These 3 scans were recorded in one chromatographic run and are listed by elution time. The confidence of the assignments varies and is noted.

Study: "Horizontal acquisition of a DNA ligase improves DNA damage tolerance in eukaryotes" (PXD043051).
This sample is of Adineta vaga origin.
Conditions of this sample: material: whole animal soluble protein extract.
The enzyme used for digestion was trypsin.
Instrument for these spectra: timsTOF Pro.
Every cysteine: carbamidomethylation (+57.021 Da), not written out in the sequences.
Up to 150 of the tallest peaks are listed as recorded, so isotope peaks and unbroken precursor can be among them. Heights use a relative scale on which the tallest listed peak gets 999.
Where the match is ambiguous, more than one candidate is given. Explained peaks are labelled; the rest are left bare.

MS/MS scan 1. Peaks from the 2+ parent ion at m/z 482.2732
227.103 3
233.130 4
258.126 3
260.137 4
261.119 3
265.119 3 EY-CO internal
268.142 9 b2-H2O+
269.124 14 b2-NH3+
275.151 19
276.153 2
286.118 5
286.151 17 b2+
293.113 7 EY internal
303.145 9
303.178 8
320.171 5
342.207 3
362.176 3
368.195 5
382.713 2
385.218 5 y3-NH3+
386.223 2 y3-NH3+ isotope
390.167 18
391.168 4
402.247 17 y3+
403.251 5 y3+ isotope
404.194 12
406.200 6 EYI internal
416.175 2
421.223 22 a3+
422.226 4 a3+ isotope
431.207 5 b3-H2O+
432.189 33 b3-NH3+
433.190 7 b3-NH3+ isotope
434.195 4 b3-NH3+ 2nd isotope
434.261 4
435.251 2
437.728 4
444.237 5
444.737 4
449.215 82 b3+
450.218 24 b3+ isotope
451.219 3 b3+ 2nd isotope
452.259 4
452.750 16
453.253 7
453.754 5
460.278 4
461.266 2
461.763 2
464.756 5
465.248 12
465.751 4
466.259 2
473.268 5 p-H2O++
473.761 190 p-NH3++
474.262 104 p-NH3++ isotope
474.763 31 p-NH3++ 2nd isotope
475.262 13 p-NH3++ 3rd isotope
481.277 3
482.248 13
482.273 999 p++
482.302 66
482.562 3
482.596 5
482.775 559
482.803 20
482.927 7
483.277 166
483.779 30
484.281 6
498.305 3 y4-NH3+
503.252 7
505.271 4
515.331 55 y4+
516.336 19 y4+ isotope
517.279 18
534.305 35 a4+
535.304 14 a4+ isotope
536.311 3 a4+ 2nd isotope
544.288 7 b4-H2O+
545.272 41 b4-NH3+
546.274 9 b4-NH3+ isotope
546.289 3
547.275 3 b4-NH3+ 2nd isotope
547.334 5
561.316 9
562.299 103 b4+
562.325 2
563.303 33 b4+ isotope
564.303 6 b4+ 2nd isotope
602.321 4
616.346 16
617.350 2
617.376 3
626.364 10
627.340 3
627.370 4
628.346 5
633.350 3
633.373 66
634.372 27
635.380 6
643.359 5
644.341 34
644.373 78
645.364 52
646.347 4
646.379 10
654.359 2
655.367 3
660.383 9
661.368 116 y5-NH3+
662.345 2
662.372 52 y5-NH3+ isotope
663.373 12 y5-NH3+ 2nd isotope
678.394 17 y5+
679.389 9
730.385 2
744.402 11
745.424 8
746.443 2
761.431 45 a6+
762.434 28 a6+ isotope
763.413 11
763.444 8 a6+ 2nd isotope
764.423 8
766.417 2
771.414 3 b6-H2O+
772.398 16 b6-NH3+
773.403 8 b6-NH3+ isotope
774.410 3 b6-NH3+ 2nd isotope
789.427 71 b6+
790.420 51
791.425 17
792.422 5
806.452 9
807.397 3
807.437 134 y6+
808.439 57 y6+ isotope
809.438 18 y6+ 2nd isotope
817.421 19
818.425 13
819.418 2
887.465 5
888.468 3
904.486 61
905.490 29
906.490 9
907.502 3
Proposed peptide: REYILNR (prob. 0.75); something unlisted (prob. 0.25)
Neutral mass: 962.532 Da

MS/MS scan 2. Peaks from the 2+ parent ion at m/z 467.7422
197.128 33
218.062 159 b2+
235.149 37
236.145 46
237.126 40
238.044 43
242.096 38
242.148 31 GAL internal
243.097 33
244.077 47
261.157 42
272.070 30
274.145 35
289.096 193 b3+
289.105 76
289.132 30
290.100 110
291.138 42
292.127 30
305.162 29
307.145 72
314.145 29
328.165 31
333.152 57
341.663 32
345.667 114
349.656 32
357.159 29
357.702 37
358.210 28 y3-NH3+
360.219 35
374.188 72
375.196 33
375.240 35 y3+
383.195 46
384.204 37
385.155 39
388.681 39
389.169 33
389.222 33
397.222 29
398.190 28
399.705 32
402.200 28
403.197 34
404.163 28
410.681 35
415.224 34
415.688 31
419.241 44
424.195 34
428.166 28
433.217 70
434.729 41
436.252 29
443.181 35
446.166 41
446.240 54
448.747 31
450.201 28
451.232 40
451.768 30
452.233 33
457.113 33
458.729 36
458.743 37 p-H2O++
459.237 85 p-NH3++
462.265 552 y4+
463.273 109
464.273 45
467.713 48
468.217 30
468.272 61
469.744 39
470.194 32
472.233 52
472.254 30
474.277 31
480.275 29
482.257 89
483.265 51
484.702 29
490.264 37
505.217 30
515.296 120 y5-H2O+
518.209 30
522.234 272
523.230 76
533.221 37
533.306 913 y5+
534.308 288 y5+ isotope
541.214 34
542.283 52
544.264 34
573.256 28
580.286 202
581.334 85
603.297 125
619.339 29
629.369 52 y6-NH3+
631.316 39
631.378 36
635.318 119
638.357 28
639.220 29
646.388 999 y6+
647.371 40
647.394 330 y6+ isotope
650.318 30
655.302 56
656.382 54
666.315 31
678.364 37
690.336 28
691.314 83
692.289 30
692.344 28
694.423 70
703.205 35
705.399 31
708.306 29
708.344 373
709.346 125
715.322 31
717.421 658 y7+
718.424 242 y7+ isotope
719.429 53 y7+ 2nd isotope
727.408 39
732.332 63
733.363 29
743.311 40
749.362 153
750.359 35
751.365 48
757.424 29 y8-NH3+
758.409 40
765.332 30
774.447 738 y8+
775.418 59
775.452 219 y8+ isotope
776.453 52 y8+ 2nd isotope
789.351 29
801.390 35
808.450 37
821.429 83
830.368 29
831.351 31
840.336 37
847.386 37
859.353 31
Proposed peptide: CGALASLSR (prob. 0.95)
Calculated mass: 933.4702 Da
Error: -0.4 ppm
Neutral mass: 933.470 Da
Order not fixed by the main ion series: L7-R9

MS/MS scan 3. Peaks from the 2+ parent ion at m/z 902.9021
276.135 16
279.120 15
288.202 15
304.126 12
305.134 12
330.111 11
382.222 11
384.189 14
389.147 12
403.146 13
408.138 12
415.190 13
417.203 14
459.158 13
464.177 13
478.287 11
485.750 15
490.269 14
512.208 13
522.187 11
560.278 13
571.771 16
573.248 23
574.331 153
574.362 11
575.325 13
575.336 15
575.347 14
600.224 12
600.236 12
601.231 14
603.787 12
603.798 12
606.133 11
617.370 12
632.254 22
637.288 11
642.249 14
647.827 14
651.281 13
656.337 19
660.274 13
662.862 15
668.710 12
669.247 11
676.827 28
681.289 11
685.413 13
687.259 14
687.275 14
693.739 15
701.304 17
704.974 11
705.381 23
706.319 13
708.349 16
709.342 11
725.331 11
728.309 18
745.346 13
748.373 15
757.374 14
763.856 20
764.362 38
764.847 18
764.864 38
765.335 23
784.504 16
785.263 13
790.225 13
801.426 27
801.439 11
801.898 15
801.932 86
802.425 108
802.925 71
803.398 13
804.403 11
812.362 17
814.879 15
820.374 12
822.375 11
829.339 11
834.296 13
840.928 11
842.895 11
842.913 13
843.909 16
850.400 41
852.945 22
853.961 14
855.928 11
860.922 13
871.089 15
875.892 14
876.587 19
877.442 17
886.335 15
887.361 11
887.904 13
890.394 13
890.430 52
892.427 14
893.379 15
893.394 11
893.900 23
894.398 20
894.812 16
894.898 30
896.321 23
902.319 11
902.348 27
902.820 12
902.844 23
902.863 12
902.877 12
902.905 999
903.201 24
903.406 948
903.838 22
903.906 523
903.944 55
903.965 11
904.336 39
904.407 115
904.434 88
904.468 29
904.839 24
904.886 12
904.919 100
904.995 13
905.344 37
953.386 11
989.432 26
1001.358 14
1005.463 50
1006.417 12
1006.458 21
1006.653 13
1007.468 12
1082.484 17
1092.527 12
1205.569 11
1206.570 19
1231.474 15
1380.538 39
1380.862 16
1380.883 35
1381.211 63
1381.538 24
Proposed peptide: none found
Neutral mass: 1803.790 Da